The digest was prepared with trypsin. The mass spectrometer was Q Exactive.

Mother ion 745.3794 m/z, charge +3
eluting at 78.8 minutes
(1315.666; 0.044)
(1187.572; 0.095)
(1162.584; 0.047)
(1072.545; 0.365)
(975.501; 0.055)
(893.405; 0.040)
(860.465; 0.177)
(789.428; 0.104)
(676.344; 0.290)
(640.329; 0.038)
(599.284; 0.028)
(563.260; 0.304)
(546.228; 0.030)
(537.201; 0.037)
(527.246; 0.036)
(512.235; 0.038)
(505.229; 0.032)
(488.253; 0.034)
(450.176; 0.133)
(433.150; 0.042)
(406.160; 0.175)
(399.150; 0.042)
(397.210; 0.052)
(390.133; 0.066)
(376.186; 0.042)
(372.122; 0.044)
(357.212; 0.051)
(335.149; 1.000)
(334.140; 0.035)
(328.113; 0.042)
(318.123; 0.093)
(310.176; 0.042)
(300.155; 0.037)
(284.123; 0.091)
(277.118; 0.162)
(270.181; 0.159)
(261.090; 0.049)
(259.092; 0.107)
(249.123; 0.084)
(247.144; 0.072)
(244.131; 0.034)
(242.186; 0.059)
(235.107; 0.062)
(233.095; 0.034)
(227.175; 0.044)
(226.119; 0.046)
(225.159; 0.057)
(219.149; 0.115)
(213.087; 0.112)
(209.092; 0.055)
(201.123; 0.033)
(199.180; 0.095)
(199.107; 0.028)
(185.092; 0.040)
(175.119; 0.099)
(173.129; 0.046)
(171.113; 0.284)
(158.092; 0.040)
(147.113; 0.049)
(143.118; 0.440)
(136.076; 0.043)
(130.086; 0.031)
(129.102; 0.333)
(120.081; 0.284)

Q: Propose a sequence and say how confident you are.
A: GIVFEEMLKDPDALILDC[Carbamidomethyl]R [almost certain]

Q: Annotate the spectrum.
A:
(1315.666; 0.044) y11+
(1187.572; 0.095) y10+
(1162.584; 0.047) b10+
(1072.545; 0.365) y9+
(975.501; 0.055) y8+
(893.405; 0.040) unassigned
(860.465; 0.177) y7+
(789.428; 0.104) y6+
(676.344; 0.290) y5+
(640.329; 0.038) unassigned
(599.284; 0.028) unassigned
(563.260; 0.304) y4+
(546.228; 0.030) y4-NH3+
(537.201; 0.037) internal-FEEM
(527.246; 0.036) unassigned
(512.235; 0.038) unassigned
(505.229; 0.032) internal-VFEE
(488.253; 0.034) y8++
(450.176; 0.133) y3+
(433.150; 0.042) y3-NH3+
(406.160; 0.175) internal-FEE
(399.150; 0.042) internal-DPDA
(397.210; 0.052) internal-PDAL
(390.133; 0.066) internal-EEM
(376.186; 0.042) internal-VFE
(372.122; 0.044) internal-EEM-H2O
(357.212; 0.051) internal-LKD
(335.149; 1.000) y2+
(334.140; 0.035) unassigned
(328.113; 0.042) internal-DPD
(318.123; 0.093) y2-NH3+
(310.176; 0.042) unassigned
(300.155; 0.037) internal-DAL
(284.123; 0.091) internal-PDA
(277.118; 0.162) internal-FE
(270.181; 0.159) b3+
(261.090; 0.049) internal-EM
(259.092; 0.107) internal-EE
(249.123; 0.084) internal-FE-CO
(247.144; 0.072) internal-VF
(244.131; 0.034) internal-KD
(242.186; 0.059) a3+
(235.107; 0.062) unassigned
(233.095; 0.034) internal-EM-CO
(227.175; 0.044) internal-LI
(226.119; 0.046) unassigned
(225.159; 0.057) unassigned
(219.149; 0.115) internal-VF-CO
(213.087; 0.112) internal-DP
(209.092; 0.055) unassigned
(201.123; 0.033) unassigned
(199.180; 0.095) internal-LI-CO
(199.107; 0.028) unassigned
(185.092; 0.040) internal-DP-CO
(175.119; 0.099) y1+
(173.129; 0.046) unassigned
(171.113; 0.284) b2+
(158.092; 0.040) y1-NH3+
(147.113; 0.049) unassigned
(143.118; 0.440) a2+
(136.076; 0.043) unassigned
(130.086; 0.031) unassigned
(129.102; 0.333) unassigned
(120.081; 0.284) imm(F)

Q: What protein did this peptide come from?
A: Rhodanese-like domain protein (TDE_0839, Q73PG0), residues 134 to 152.